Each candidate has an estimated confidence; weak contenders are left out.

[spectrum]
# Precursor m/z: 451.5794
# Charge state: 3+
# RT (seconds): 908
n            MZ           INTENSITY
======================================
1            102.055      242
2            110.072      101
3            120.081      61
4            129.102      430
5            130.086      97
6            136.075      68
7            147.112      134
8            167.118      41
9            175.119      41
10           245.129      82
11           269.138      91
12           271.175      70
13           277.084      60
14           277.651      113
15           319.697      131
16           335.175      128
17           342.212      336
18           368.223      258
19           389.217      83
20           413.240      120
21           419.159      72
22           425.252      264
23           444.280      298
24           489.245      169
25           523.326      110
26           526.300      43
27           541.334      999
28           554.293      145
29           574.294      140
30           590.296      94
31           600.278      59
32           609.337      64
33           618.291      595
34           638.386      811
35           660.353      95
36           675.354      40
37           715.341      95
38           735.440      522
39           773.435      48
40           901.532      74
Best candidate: KAAAM(+15.99)EPPPPSLK
Conf.: 0.99
Also possible: none in contention
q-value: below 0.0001
Protein match: Vacuolar protein sorting-associated protein 1 (SMACR_04485, A0A8S8ZX08)
Protein positions: 594-606
Order not shown by the fragments: K1-A3, P10-L12
Ions assigned: 102.06 Imm-E; 129.10 y1-H2O; 130.09 y1-NH3; 147.11 y1; 245.13 b5++; 271.18 b3; 277.08 int(M(+15.99)E); 319.70 y6++; 342.21 b4; 368.22 y7++; 389.22 int(PPPP); 419.16 int(AAM(+15.99)E); 425.25 b5-CH4SO; 444.28 y4; 489.25 b5; 523.33 y5-H2O; 541.33 y5; 554.29 b6-CH4SO; 590.30 a6; 600.28 b6-H2O; 618.29 b6; 638.39 y6; 715.34 b7; 735.44 y7

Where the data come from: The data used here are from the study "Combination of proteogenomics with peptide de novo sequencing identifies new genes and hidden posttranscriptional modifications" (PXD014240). In terms of species, the sample is from Sordaria macrospora. Conditions of this sample: strain: R19027 (wild type); genotype: wild type; genome: PRJNA391581; material: mycelium; time: 7 days; medium: BMM liquid medium; method: trypsin digestion, pH 8. For digestion, trypsin was used.